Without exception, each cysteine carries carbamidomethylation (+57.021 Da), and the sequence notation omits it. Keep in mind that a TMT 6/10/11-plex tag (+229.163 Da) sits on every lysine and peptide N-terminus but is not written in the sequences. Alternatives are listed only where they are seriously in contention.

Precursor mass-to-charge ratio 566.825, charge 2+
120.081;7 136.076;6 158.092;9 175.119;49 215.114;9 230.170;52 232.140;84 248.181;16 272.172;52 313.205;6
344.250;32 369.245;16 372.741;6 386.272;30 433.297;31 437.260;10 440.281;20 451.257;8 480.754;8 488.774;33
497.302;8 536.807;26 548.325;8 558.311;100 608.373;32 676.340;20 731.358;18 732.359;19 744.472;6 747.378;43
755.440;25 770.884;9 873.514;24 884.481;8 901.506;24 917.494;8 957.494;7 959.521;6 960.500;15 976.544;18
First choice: RAPAFEGR, good, 95%
Modified residues: only the fixed ones | Molecular formula: C47[13C]4H82N15[15N]O13 | Theoretical neutral mass: 1131.6352 Da | Matched intensity: 61% | Backbone bonds with an ion: 5 of 7 | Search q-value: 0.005 | Neutral mass: 1131.635 Da | Residues the ladder does not order: P3-A4, F5-E6
Annotated peaks: 120.081: immonium F | 158.092: y1-NH3 | 175.119: y1 | 215.114: y2-NH3 | 230.170: cleaved tag | 232.140: y2 | 313.205: b4++ | 386.272: b1 | 440.281: b2-NH3 | 451.257: b6++ | 558.311: p-NH3++ | 608.373: b4-NH3 | 676.340: y6 | 747.378: y7 | 755.440: b5-NH3 | 873.514: a6 | 884.481: b6-NH3 | 901.506: b6

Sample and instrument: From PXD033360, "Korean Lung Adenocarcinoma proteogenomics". Organism: Homo sapiens. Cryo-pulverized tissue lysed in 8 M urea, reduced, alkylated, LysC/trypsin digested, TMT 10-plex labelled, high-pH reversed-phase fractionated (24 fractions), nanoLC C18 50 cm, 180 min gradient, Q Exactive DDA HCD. Sample details: material: lung tissue; clinical group: never-smoker lung adenocarcinoma without EGFR or ALK alteration; extract: tryptic peptides, high-pH reversed-phase fraction, global proteome; fraction: 11. The proteins underwent trypsin digestion. Setup: Q Exactive, HCD.